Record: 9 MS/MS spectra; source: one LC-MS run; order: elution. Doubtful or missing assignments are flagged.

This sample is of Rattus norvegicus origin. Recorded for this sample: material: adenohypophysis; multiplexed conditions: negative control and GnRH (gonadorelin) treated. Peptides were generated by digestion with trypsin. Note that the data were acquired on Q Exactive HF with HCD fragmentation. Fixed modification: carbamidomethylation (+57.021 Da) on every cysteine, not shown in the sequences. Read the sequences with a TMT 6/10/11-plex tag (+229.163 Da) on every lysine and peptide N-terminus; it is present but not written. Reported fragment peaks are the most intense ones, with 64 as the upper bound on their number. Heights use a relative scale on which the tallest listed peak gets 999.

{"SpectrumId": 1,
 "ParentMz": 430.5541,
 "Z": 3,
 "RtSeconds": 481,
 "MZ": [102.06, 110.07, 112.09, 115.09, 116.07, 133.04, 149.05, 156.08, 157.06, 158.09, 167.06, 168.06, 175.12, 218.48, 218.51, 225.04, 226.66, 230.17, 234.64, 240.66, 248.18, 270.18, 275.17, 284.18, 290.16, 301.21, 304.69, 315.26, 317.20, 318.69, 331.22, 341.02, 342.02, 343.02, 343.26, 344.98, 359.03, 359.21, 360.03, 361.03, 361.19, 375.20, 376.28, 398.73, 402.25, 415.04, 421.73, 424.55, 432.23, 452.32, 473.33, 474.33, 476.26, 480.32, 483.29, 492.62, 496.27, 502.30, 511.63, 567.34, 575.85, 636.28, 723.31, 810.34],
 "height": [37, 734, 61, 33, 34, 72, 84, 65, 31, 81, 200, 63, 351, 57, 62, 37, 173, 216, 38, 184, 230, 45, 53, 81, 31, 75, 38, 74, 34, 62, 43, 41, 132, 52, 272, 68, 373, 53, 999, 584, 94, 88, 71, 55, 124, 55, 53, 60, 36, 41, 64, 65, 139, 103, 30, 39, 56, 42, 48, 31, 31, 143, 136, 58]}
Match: IHSSCTAER
Conf.: 99%
Could also be: none found
Peptide ends: one end was not made by the enzyme; Residues whose order the peaks leave open: A7-E8
Labelled peaks: 175.12 y1 +R; 375.20 y3 +AE; 476.26 y4 +T; 636.28 y5 +C; 723.31 y6 +S; 810.34 y7 +S; 343.26 b1 +I; 480.32 b2 +H; 240.66 b2(2+); 567.34 b3 +S; 284.18 b3(2+); 158.09 y1-17; 275.17 b3-18(2+); 318.69 b4-18(2+); 315.26 a1; 452.32 a2; 424.55 precursor-18(3+); 102.06 imm(E); 110.07 imm(H); 112.09 imm(R-17); 133.04 imm(C(cam)); 230.17 intact tag

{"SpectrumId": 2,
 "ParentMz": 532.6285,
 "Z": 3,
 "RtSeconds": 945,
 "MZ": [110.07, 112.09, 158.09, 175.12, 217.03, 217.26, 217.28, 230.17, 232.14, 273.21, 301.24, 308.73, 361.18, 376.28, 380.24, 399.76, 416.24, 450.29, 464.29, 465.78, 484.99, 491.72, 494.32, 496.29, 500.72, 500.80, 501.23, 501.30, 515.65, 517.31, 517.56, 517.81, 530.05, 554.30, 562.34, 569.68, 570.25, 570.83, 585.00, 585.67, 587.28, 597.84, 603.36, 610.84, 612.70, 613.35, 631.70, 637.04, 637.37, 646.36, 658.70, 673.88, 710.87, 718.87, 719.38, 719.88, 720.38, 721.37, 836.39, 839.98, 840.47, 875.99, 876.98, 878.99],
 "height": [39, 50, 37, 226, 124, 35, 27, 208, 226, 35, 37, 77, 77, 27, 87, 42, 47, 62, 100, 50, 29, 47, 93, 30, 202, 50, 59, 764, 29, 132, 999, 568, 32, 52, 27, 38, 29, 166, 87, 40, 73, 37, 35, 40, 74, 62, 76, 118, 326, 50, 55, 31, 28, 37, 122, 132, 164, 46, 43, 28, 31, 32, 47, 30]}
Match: GKDTSCLAER at M+1
Conf.: 55%
Could also be: none found
Labelled peaks: 175.12 y1 +R; 836.39 y7; 380.24 b3(2+) +GKD; 554.30 b6(2+) +TSC; 610.84 b7(2+) +L; 646.36 b8(2+) +A; 710.87 b9(2+) +E; 158.09 y1-17; 112.09 imm(R-17); 230.17 intact tag

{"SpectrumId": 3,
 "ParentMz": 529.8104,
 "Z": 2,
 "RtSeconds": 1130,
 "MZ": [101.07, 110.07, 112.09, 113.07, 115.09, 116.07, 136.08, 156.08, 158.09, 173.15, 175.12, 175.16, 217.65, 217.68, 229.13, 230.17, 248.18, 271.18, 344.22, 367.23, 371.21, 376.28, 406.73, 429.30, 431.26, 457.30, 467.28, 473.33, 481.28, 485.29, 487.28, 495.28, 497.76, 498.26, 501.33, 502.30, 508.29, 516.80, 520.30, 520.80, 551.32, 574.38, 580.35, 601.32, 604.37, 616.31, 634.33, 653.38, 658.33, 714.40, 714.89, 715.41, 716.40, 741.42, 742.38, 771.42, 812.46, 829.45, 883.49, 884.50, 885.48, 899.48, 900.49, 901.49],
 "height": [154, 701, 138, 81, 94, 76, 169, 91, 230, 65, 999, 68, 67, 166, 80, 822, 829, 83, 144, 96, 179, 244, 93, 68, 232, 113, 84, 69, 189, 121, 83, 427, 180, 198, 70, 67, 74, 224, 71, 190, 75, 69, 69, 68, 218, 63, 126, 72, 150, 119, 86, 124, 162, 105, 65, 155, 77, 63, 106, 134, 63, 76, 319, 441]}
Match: NIFHAAR at M+1
Conf.: 98%
Could also be: none found
Organism: Rattus norvegicus; Residues whose order the peaks leave open: none
Labelled peaks: 175.12 y1 +R; 601.32 y5; 714.40 y6 +I; 344.22 b1 +N; 457.30 b2 +I; 604.37 b3 +F; 741.42 b4 +H; 371.21 b4(2+); 812.46 b5 +A; 406.73 b5(2+); 883.49 b6 +A; 158.09 y1-17; 229.13 y2-17; 429.30 a2; 520.30 precursor-18(2+); 520.80 precursor-17(2+); 110.07 imm(H); 112.09 imm(R-17); 230.17 intact tag; 715.41 y6 13C; 884.50 b6 13C

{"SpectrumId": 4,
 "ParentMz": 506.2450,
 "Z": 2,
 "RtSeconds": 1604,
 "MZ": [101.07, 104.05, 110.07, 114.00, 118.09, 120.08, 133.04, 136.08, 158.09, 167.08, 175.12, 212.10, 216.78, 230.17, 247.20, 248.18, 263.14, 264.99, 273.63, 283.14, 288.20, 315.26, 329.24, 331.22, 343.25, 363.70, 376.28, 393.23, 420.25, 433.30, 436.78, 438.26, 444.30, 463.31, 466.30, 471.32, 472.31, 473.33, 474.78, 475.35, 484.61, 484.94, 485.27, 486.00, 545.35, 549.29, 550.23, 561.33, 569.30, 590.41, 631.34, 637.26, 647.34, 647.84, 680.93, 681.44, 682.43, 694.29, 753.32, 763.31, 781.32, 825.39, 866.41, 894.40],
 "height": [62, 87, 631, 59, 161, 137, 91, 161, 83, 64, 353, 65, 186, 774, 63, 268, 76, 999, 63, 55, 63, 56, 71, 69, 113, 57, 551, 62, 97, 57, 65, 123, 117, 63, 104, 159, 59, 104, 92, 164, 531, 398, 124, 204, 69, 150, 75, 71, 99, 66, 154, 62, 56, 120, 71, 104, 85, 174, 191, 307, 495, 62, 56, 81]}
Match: CCSGSLV
Conf.: 40%
Could also be: none found
Labelled peaks: 118.09 y1 +V; 550.23 b2 +CC; 637.26 b3 +S; 694.29 b4 +G; 781.32 b5 +S; 894.40 b6 +L; 763.31 b5-18; 753.32 a5; 866.41 a6; 133.04 imm(C(cam)); 230.17 intact tag

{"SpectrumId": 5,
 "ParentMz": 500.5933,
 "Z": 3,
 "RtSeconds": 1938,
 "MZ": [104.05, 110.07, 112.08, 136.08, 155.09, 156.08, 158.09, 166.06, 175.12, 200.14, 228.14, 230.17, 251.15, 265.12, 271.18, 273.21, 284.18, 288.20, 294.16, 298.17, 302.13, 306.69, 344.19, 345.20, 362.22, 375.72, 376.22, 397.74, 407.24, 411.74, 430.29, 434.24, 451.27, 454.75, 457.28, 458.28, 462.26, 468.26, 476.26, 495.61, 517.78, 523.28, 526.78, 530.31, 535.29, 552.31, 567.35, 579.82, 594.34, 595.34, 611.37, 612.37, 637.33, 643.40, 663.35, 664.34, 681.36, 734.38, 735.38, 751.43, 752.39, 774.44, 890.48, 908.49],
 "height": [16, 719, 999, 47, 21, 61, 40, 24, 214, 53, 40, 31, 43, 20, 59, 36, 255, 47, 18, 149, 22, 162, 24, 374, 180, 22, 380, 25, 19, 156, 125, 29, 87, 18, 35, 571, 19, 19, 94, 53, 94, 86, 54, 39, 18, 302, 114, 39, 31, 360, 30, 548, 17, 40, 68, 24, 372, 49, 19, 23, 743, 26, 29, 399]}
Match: not identified

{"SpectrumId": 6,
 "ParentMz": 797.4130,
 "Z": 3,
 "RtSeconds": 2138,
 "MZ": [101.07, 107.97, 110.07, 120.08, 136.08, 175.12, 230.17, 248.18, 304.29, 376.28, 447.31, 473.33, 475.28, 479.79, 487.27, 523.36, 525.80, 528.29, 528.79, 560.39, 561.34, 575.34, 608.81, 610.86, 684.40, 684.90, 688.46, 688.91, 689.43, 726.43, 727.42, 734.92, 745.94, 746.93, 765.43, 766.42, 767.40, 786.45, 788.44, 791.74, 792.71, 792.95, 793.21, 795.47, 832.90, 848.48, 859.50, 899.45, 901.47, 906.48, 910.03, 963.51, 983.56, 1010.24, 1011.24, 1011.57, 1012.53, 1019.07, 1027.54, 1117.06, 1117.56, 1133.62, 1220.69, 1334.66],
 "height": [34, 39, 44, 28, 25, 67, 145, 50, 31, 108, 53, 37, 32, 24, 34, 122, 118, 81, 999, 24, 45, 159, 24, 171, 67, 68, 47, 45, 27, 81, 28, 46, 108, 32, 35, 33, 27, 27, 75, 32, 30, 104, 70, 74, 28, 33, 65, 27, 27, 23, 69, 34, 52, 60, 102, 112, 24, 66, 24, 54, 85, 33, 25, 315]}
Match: AADKDN(-17.03)CFATEGPNLVAR
Conf.: 40%
Could also be: none found
Labelled peaks: 175.12 y1 +R; 726.43 y7; 1334.66 y12; 487.27 b3 +AAD; 528.79 b6(2+) +KDN(-17.03); 608.81 b7(2+) +C; 832.90 b11(2+); 791.74 precursor-17(3+); 120.08 imm(F); 230.17 intact tag

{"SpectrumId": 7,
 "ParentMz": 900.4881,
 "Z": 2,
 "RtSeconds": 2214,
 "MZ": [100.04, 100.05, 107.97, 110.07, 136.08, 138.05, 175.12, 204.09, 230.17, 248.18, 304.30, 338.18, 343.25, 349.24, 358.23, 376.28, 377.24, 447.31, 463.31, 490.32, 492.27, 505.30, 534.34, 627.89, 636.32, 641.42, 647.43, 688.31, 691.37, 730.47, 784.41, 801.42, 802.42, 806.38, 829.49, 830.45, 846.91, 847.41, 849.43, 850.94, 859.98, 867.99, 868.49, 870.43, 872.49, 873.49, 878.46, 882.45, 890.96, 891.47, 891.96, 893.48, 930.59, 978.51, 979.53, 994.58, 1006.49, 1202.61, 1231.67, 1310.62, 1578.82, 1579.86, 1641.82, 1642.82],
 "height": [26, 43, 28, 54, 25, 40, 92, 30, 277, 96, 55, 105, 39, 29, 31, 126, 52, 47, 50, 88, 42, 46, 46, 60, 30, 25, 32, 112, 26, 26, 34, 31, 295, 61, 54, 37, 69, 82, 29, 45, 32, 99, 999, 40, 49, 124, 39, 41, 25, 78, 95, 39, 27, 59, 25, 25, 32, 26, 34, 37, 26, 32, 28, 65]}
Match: FQGEDTVM(+15.99)IASK
Conf.: 95%
Could also be: none found
Organism: Rattus norvegicus; Residues whose order the peaks leave open: G3-E4, T6-V7
Labelled peaks: 376.28 y1 +K; 463.31 y2 +S; 534.34 y3 +A; 647.43 y4 +I; 994.58 y7 +TVM(+15.99); 377.24 b1 +F; 505.30 b2 +Q; 691.37 b4 +GE; 806.38 b5 +D; 1006.49 b7 +TV; 730.47 y5-64; 930.59 y7-64; 1231.67 y10-64; 349.24 a1; 978.51 a7; 868.49 precursor-64(2+); 891.47 precursor-18(2+); 891.96 precursor-17(2+); 230.17 intact tag

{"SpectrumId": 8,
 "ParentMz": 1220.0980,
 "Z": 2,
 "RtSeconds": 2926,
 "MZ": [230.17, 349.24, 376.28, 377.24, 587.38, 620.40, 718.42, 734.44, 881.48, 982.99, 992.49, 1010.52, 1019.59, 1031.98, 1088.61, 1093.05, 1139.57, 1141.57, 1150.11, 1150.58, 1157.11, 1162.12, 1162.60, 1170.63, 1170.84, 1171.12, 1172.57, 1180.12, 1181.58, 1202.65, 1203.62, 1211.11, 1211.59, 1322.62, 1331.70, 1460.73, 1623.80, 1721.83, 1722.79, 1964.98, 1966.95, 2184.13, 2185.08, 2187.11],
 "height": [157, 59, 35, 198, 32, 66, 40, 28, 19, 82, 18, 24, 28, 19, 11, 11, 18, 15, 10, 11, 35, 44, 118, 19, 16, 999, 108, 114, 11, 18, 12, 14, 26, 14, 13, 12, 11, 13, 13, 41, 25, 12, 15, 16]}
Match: FPLMYEENS(+79.97)RENPFK
Conf.: 99%
Could also be: none found
Residues whose order the peaks leave open: P2-L3, N8-S9, R10-E11, P13-F14
Labelled peaks: 376.28 y1 +K; 620.40 y3 +PF; 734.44 y4 +N; 1019.59 y6 +RE; 1031.98 y14(2+); 377.24 b1 +F; 587.38 b3 +PL; 718.42 b4 +M; 881.48 b5 +Y; 1010.52 b6 +E; 1139.57 b7 +E; 1088.61 y7-98; 1202.65 y8-98; 1331.70 y9-98; 1460.73 y10-98; 1623.80 y11-98; 1964.98 y14-98; 982.99 y14-98(2+); 1322.62 b9-98; 1721.83 b12-98; 349.24 a1; 1171.12 precursor-98(2+); 1211.59 precursor-17(2+); 230.17 intact tag

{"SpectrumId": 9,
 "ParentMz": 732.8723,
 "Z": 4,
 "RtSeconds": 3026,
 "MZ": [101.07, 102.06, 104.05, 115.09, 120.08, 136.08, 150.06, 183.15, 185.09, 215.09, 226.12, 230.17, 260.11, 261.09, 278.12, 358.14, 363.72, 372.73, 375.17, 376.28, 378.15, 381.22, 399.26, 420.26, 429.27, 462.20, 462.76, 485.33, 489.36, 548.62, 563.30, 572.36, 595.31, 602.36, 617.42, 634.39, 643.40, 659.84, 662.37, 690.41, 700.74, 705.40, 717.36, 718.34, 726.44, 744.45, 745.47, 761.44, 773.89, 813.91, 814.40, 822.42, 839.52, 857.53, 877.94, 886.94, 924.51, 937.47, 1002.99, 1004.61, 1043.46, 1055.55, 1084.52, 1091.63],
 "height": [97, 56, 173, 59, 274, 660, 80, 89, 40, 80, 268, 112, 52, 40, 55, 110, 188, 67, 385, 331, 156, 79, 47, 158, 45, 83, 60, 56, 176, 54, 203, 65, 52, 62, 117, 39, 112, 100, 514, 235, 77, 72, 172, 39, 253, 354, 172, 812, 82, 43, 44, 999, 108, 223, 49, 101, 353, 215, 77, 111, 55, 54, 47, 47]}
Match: unassigned